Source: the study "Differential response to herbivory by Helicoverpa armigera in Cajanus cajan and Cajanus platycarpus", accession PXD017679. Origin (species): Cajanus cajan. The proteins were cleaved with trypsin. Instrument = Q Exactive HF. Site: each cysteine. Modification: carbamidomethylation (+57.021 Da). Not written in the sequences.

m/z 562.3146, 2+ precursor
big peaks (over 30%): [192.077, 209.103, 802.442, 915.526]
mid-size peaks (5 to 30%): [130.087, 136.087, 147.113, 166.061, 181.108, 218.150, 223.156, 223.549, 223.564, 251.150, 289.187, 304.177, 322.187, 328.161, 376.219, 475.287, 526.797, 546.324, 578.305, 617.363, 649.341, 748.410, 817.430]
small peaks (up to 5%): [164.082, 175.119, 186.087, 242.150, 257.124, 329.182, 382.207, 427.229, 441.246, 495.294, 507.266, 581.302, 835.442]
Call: AHLGQAAVSAAK (0.99)
Modifications: none; Monoisotopic mass: 1122.6146 Da; Precursor error: +0.1 ppm; Explained intensity: 80%; Backbone bonds with an ion: 10 of 11; From protein: Methylcrotonoyl-CoA carboxylase subunit alpha (KK1_043989, A0A151QXF8); Position in protein: 285-296; Species: Cajanus cajan; Precursor neutral mass: 1122.615 Da; Stretches of unproven order: G4-Q5
Fragment assignments: 130.087 is y1-NH3, 147.113 is y1, 181.108 is a2, 186.087 is internal-GQ, 209.103 is b2, 218.150 is y2, 223.156 is internal-HL-CO, 242.150 is internal-AAV, 251.150 is internal-HL, 257.124 is internal-GQA, 289.187 is y3, 304.177 is b3-H2O, 322.187 is b3, 328.161 is internal-GQAA, 329.182 is internal-AAVS, 376.219 is y4, 475.287 is y5, 507.266 is b5, 526.797 is y11++, 546.324 is y6, 578.305 is b6, 617.363 is y7, 649.341 is b7, 748.410 is b8, 802.442 is y9, 817.430 is b9-H2O, 835.442 is b9, 915.526 is y10